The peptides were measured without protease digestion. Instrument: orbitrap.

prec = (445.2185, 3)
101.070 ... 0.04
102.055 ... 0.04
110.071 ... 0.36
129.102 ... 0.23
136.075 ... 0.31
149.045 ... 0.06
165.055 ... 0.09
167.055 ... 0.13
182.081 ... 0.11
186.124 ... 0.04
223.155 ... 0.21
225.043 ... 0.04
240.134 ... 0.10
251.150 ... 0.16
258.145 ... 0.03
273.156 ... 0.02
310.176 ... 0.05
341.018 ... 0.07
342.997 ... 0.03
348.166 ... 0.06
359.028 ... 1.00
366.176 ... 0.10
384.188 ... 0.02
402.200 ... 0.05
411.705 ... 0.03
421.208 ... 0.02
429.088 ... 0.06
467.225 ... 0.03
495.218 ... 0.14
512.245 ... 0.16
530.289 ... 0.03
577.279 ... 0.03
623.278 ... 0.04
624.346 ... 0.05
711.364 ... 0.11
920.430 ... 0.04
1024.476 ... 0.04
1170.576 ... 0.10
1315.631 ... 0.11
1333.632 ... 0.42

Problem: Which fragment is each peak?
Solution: {"182.08": "y1", "310.18": "y2", "711.36": "y6", "251.15": "b2", "366.18": "b3", "495.22": "b4", "623.28": "b5", "1024.48": "b9", "421.21": "y3-H2O", "411.71": "y7-NH3++", "348.17": "b3-H2O", "223.16": "a2", "467.23": "a4", "1333.63": "precursor", "273.16": "int SGK", "402.20": "int SGKE", "101.07": "imm(Q)", "102.06": "imm(E)", "110.07": "imm(H)", "136.08": "imm(Y)"}

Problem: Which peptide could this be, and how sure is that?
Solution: HIDEQSGKEKY 99%

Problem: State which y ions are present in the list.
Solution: y1, y2 and y6.

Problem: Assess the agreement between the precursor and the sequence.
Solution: theoretical_mz=445.2176; error=+2.0 ppm.

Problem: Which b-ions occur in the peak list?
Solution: b2, b3, b4, b5 and b9.

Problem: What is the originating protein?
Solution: DNA-directed RNA polymerase III subunit RPC1 (POLR3A, O14802), residues 1213 to 1223.